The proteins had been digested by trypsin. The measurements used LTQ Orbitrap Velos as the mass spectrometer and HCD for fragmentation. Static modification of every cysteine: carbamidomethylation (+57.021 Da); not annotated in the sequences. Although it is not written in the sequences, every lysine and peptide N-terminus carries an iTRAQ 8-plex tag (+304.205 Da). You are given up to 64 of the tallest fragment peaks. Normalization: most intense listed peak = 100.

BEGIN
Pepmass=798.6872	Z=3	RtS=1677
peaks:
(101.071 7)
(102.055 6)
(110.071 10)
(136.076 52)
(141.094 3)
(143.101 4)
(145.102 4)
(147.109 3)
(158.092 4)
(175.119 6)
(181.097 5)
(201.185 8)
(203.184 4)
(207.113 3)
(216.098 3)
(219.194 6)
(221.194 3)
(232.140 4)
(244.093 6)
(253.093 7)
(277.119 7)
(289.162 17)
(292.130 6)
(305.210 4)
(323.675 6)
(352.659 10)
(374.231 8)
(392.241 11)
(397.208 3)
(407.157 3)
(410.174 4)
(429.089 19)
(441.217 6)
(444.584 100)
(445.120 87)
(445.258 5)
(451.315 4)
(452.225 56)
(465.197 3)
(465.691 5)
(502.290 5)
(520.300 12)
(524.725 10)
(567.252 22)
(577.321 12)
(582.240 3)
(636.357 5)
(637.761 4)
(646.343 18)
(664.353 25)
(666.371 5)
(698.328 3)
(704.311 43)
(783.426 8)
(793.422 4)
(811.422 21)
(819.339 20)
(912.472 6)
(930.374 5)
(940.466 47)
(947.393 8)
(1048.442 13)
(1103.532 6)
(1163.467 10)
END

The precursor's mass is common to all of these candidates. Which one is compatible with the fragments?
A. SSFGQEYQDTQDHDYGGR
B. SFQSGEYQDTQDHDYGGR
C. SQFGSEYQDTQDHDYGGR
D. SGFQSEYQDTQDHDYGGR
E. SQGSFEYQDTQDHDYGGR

E fits best. b and y ion matches: 18 for A, 18 for B, 19 for C, 18 for D and 21 for E.

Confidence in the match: almost certain
Peak labels:
ion	m/z
imm. Q	101.071
imm. E	102.055
imm. H	110.071
imm. Y	136.076
y1-NH3	158.092
y1	175.119
internal-QD-CO	216.098
y2	232.140
internal-QD	244.093
internal-DH	253.093
internal-FE	277.119
y3	289.162
internal-YQ	292.130
tag ion	305.210
y6²⁺	352.659
b1	392.241
internal-YQD	407.157
y7²⁺	410.174
y4	452.225
y8-H2O²⁺	465.197
y8-NH3²⁺	465.691
b2-H2O	502.290
b2	520.300
y9²⁺	524.725
y5	567.252
b3	577.321
y10²⁺	582.240
a4	636.357
y11-NH3²⁺	637.761
b4-H2O	646.343
b4	664.353
y6	704.311
a5	783.426
b5-H2O	793.422
b5	811.422
y7	819.339
a6	912.472
y8-NH3	930.374
b6	940.466
y8	947.393
y9	1048.442
b7	1103.532
y10	1163.467